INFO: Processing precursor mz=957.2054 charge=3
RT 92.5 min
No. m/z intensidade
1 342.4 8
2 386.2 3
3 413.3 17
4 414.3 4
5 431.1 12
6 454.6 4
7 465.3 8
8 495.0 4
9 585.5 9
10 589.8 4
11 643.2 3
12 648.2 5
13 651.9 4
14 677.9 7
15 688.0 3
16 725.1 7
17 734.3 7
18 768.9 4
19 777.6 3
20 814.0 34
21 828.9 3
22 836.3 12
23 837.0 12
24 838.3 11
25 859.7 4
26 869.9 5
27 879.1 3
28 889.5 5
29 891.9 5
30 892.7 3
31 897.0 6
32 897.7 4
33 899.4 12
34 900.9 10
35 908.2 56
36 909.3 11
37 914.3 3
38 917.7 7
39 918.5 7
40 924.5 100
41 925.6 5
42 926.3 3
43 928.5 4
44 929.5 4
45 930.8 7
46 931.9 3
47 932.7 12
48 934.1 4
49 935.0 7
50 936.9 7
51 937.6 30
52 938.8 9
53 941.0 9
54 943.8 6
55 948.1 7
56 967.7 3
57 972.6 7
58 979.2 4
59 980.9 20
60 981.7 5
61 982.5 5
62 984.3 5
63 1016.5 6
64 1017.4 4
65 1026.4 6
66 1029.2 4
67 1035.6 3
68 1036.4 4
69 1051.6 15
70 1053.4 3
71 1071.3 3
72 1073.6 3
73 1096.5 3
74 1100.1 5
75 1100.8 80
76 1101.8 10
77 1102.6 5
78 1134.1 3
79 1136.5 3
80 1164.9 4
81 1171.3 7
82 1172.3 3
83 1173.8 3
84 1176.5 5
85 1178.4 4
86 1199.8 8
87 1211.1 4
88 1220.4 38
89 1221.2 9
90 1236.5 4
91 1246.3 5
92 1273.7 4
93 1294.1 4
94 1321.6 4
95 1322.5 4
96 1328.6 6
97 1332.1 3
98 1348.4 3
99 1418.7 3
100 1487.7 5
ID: (ac)-SETAPAAPAAPAPVEK(tmt)T(ph)PVK(tmt)K(tmt)
ID confidence: almost certain, 99%
Molecular formula: C118[13C]12H217N27[15N]3O39P; Precursor error: -0.9 ppm; Matched intensity: 45%; Bonds covered: 6 of 20; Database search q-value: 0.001; Taxon: Mus musculus; Measured neutral mass: 2868.594 Da
Ion assignments: {"431.1": "b4", "465.3": "y4 2+", "814.0": "y17 3+", "838.3": "b9", "908.2": "y20-H2O 3+", "924.5": "parent-H3PO4 3+", "932.7": "y10 2+", "980.9": "y11 2+", "1016.5": "y12 2+", "1051.6": "y14-H3PO4 2+", "1100.8": "y14 2+", "1220.4": "y17 2+"}

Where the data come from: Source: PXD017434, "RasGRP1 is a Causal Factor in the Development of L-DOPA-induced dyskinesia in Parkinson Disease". Species sampled: Mus musculus. The sample: material: striatum; treatment: L-DOPA; extract: phosphopeptide enrichment (Fe-NTA). The protease used was trypsin. Instrument: Orbitrap Fusion (fragmentation by CID). Fragment masses are of low resolution, good to about 0.5 m/z.